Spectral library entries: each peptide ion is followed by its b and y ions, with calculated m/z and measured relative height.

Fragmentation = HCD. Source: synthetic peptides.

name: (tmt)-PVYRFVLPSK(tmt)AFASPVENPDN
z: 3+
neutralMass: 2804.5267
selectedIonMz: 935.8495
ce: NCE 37
mz_array: [133.061,248.088,345.140,373.232,426.291,459.183,496.300,552.842,589.355,601.368,745.456,784.347,823.513,859.032,932.566,968.085,991.593,1011.601,1060.127,1104.677,1109.661,1174.183,1231.204]
intensity_array: [5,20,100,3,4,10,3,6,3,2,3,3,17,22,30,38,4,53,6,12,19,22,27]
annotation: ["y1","y2","y3","b4^2","b2","y4","b6^2","b7^2","b3","b8^2","b4","y7","b10^2","b11^2","b12^2","b13^2","b6","b14^2","b15^2","b7","b16^2","b17^2","b18^2"]

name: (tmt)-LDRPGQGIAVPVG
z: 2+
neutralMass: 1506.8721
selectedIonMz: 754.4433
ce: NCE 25
mz_array: [175.108,272.160,343.254,371.229,458.281,533.814,569.333,614.382,618.867,667.393,716.927,1050.605,1066.621,1137.658,1236.726]
intensity_array: [1,55,2,3,7,3,16,3,100,9,26,3,1,3,23]
annotation: ["y2","y3","b1","y4","b2","b8^2","b9^2","b3","b10^2","b11^2","b12^2","y11","b8","b9","b10"]

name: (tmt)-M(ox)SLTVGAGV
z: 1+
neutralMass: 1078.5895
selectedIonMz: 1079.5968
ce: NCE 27
mz_array: [377.206,402.235,464.238,503.282,577.322,616.366,678.369,703.398,777.438,834.459,905.496,962.518]
intensity_array: [22,2,13,2,39,1,56,2,100,30,64,22]
annotation: ["b1","y5","b2","y6","b3","y7","b4","y8","b5","b6","b7","b8"]

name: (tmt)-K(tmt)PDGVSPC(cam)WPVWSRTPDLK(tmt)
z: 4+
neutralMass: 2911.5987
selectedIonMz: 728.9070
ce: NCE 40
mz_array: [294.218,376.276,400.258,428.768,478.302,489.360,521.818,570.345,587.428,616.353,650.360,701.440,714.414,743.400,799.508,802.487,807.454,841.460,887.469,935.995,979.511,1042.630,1057.556,1163.596,1299.713,1427.821]
intensity_array: [19,100,76,20,24,68,39,6,29,10,38,37,51,14,15,17,19,15,23,16,16,11,15,11,21,12]
annotation: ["b1^2","y1","b3^2","b4^2","b5^2","y2","b6^2","b7^2","b1","y8^2","b8^2","y4","y10^2","b9^2","b3","y5","y11^2","b11^2","y12^2","y13^2","y14^2","b6","y16^2","y18^2","b8","y10"]

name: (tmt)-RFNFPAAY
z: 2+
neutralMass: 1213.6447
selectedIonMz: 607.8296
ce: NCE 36
mz_array: [182.081,253.118,324.155,386.271,397.729,421.208,446.256,481.774,517.293,533.340,568.277,647.383,794.451,891.504,962.541,1033.578]
intensity_array: [37,16,2,7,25,12,95,100,28,2,3,15,30,6,23,10]
annotation: ["y1","y2","y3","b1","b4^2","y4","b5^2","b6^2","b7^2","b2","y5","b3","b4","b5","b6","b7"]

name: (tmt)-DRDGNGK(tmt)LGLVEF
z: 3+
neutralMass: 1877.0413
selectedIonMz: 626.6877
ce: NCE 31
mz_array: [166.086,308.666,345.197,686.391,742.933,767.433,792.467,856.988,1262.731]
intensity_array: [57,100,14,29,71,14,43,43,14]
annotation: ["y1","b3^2","b1","b9^2","b10^2","y12^2","b11^2","b12^2","y10"]

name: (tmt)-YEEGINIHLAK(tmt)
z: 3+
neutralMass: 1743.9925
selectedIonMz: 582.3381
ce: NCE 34
mz_array: [349.232,376.276,393.234,405.774,447.313,462.795,522.276,547.848,560.397,593.309,649.851,651.319,685.369,697.456,708.340,810.540,821.424,924.583,935.467,1048.551]
intensity_array: [44,25,3,5,100,3,6,2,87,34,8,7,3,31,28,2,20,2,51,29]
annotation: ["y4^2","y1","b1","y5^2","y2","y6^2","b2","y8^2","y3","b8^2","b9^2","b3","b10^2","y4","b4","y5","b5","y6","b6","b7"]

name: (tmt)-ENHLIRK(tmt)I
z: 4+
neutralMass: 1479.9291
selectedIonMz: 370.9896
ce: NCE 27
mz_array: [305.661,323.234,336.901,359.213,374.915,379.776,436.318,473.256,489.360,504.848,561.869,610.315]
intensity_array: [23,9,24,17,8,81,100,40,4,7,2,13]
annotation: ["b3^2","y3^2","y6^3","b1","y7^3","y4^2","y5^2","b2","y2","y6^2","y7^2","b3"]

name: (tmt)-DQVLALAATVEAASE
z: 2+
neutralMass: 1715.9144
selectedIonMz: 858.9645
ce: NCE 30
mz_array: [148.060,235.092,306.130,345.197,377.167,473.256,506.209,572.324,685.408,756.445,869.529,940.567,1011.604,1112.651,1340.762]
intensity_array: [18,29,11,5,5,5,11,16,34,100,97,58,61,32,13]
annotation: ["y1","y2","y3","b1","y4","b2","y5","b3","b4","b5","b6","b7","b8","b9","b11"]

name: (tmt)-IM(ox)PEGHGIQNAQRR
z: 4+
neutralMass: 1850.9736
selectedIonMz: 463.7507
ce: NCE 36
mz_array: [175.119,265.662,322.683,331.220,343.254,360.532,379.539,386.712,443.254,454.904,455.736,471.765,484.247,490.290,530.316,540.294,540.789,568.805,604.818,633.327,644.359,681.853,716.385,772.417,773.406,942.523]
intensity_array: [19,1,2,1,60,31,14,6,27,6,3,100,5,46,1,25,14,62,1,15,2,17,5,2,7,2]
annotation: ["y1","y4^2","y5^2","y2","b1","y9^3","y10^3","y6^2","y7^2","y12^3","b6^2","y8^2","b7^2","b2","y4","y9^2","b8^2","y10^2","b9^2","y11^2","y5","y12^2","b4","y6","b5","y8"]

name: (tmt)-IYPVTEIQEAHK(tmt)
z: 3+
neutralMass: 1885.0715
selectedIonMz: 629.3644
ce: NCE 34
mz_array: [257.171,292.690,343.254,357.211,376.276,421.240,477.782,506.318,513.335,542.303,584.372,592.827,603.370,690.888,702.439,713.414,755.909,772.420,803.486,841.473,932.529,954.557,1045.613,1083.600,1173.672,1184.647,1302.714,1373.751,1380.768]
intensity_array: [55,24,22,15,78,14,24,56,100,4,62,7,3,18,46,53,5,12,23,32,91,7,28,2,7,3,8,9,1]
annotation: ["y2^2","y3^2","b1","y4^2","y1","y5^2","y6^2","b2","y2","y7^2","y3","y8^2","b3","y10^2","b4","y4","b11^2","y11^2","b5","y5","b6","y6","b7","y7","b8","y8","b9","b10","y10"]

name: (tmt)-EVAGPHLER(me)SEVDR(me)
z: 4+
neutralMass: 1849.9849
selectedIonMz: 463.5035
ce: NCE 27
mz_array: [189.135,359.213,390.207,395.214,403.230,410.729,411.570,422.558,441.565,458.281,459.736,465.244,467.271,483.595,498.267,516.278,529.318,531.793,554.960,584.807,586.340,633.333,661.844,683.393,697.363,746.897]
intensity_array: [26,7,11,4,6,35,4,49,31,22,53,9,9,7,8,100,19,9,45,63,71,21,23,5,6,8]
annotation: ["y1","b1","y9^3","y6^2","y3","b6^2","b9^3","y10^3","y11^3","b2","y7^2","y12^3","b7^2","b11^3","y13^3","y8^2","b3","b8^2","b13^3","y9^2","b4","y10^2","y11^2","b5","y12^2","y13^2"]

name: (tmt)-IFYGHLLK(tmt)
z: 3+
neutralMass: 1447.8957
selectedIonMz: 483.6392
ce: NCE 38
mz_array: [343.254,370.255,376.276,398.766,424.237,480.297,480.779,489.360,490.323,553.832,602.444,653.386,710.407,739.503,796.524,847.466]
intensity_array: [21,6,57,1,34,1,4,100,19,1,46,21,100,2,2,7]
annotation: ["b1","y4^2","y1","y5^2","b5^2","y6^2","b6^2","y2","b2","y7^2","y3","b3","b4","y4","y5","b5"]